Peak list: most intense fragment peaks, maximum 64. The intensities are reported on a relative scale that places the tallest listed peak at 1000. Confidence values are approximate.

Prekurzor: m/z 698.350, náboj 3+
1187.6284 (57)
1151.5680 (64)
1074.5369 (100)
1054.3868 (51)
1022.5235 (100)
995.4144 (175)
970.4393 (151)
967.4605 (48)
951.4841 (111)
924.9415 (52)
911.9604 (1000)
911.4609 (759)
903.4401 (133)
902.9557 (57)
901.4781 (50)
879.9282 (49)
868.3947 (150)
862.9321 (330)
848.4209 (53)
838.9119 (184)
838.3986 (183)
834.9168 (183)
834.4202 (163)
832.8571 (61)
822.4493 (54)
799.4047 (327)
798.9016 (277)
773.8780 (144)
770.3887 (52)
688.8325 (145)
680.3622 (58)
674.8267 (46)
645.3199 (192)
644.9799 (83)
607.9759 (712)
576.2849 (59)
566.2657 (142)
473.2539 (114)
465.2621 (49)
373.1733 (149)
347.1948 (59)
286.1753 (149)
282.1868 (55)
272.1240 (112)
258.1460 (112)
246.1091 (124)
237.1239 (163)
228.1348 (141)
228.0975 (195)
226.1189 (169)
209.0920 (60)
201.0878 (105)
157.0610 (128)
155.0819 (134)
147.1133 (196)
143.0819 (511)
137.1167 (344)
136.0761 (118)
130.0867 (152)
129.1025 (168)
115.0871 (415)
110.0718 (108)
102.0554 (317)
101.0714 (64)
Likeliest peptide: AAEPGAGSQHLEVRDEVAEK
Estimated confidence: 99%
Alternatives: none in contention
Formula: C87H141N27O33
Theoretical neutral mass: 2092.0185 Da
Intensity explained: 60%
Protein match: DNA replication licensing factor MCM6 (MCM6, Q14566)
Taxon: Homo sapiens
Order not fixed by the main ion series: S8-H10, V13-V17, A18-E19
Peak labels: 101.0714 -> immonium Q; 102.0554 -> immonium E; 110.0718 -> immonium H; 115.0871 -> a2; 129.1025 -> y1-H2O; 130.0867 -> y1-NH3; 143.0819 -> b2; 147.1133 -> y1; 226.1189 -> int PGA; 258.1460 -> y2-H2O; 272.1240 -> b3; 347.1948 -> y3; 473.2539 -> y8++; 607.9759 -> y17+++; 770.3887 -> y13++; 798.9016 -> y14++; 799.4047 -> y14++ 13C; 834.4202 -> y15++; 834.9168 -> y15++ 13C; 862.9321 -> y16++; 902.9557 -> y17-NH3++; 911.4609 -> y17++; 911.9604 -> y17++ 13C; 967.4605 -> y18-NH3++; 1074.5369 -> y9; 1187.6284 -> y10

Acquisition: The sample derives from Homo sapiens. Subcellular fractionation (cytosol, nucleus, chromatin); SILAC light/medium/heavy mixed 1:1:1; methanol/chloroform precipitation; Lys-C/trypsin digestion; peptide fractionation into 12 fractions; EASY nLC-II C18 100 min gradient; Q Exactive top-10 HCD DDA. Sample conditions: material: cultured cells; method: SILAC triplex (light, medium, heavy), Q Exactive HCD DDA; mixed cell types: embryonic stem cells, embryonic stem cell-derived MSC, bone marrow-derived MSC; extract: cytosolic protein fraction; fraction: 2. For these spectra the fragmentation method was HCD.